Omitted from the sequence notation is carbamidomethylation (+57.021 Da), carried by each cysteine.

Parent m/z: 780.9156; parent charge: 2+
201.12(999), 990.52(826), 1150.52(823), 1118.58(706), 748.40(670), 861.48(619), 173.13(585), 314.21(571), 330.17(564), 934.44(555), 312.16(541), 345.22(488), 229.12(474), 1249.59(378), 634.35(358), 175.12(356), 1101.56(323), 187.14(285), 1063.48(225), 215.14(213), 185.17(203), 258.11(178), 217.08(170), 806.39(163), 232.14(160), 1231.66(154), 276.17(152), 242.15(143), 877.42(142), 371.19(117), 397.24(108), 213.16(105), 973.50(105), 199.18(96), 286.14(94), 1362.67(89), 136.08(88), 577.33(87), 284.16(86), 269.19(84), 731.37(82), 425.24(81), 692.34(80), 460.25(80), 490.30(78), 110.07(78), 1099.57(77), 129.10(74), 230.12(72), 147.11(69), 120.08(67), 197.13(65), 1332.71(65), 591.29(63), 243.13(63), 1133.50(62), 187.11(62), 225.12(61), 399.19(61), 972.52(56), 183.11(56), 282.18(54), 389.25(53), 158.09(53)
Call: IDTLQELNGSTITR
Est. probability: 0.99
Other possibilities: none close
Mods: none | Precursor error: +0.7 ppm | Matched intensity: 59% | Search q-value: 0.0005 | Order not fixed by the main ion series: I1-D2
Fragment matches: y1 = 175.12 | y2 = 276.17 | y3 = 389.25 | y4 = 490.30 | y5 = 577.33 | y6 = 634.35 | y7 = 748.40 | y8 = 861.48 | y9 = 990.52 | y10 = 1118.58 | y11 = 1231.66 | y12 = 1332.71 | b2 = 229.12 | b3 = 330.17 | y1-NH3 = 158.09 | y7-NH3 = 731.37 | y9-H2O = 972.52 | y9-NH3 = 973.50 | y10-NH3 = 1101.56 | b3-H2O = 312.16 | b4-H2O = 425.24 | a2 = 201.12 | int(TL-CO) = 187.14 | int(TL-H2O) = 197.13 | int(TL) = 215.14 | int(DT) = 217.08 | int(EL-H2O) = 225.12 | int(LQ) = 242.15 | int(EL) = 243.13 | int(QE) = 258.11 | int(LQE) = 371.19

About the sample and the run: The study's record names Spodoptera frugiperda and Trichoplusia ni. Recorded for this sample: strain: Sf21; material: cells; extract: tryptic peptides, high pH reversed-phase prefractionated; method: MaxQuant Andromeda peak list, HCD FTMS. Protein digestion was performed with trypsin. Multiply charged fragments may be listed at their singly charged m/z, since the data were charge-deconvoluted.